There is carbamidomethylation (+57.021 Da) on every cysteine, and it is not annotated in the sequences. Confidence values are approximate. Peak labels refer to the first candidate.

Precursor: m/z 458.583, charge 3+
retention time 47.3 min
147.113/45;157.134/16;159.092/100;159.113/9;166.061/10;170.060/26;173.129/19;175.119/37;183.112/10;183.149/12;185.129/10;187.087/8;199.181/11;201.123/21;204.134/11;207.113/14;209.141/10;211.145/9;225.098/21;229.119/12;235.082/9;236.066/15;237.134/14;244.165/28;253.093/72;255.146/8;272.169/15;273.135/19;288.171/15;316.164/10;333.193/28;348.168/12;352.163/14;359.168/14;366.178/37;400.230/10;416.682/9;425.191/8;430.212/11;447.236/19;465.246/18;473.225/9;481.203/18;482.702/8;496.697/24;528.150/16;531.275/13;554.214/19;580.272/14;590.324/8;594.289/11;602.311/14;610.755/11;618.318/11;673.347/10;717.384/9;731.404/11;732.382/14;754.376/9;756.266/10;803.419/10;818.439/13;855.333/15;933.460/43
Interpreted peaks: 175.119 y1 | 255.146 y2-17 | 272.169 y2 | 400.230 y3 | 531.275 y4 | 602.311 y5 | 673.347 y6 | 933.460 y8
Match: AGALKPYAAMQPR
How sure: high
Modified residues: none | Molecular formula: C61H100N18O16S | Explained intensity: 13% | Source protein: Extra-cytoplasmic Solute Receptor (bug, Q1LS60) | Location: 217-229 | Taxon: Cupriavidus metallidurans | Order not fixed by the main ion series: A1-K5, P6-Y7
Another precursor seems to contribute: LDHVEVHDCDYNWK [z=4] - 147.113 y1 | 229.119 b2 | 333.193 y2 | 366.178 b3 | 447.236 y3 | 465.246 b4 | 594.289 b5

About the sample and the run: Species: Cupriavidus metallidurans CH34. enzyme=trypsin. Mass spectrometer Orbitrap Exploris 480, fragmentation HCD.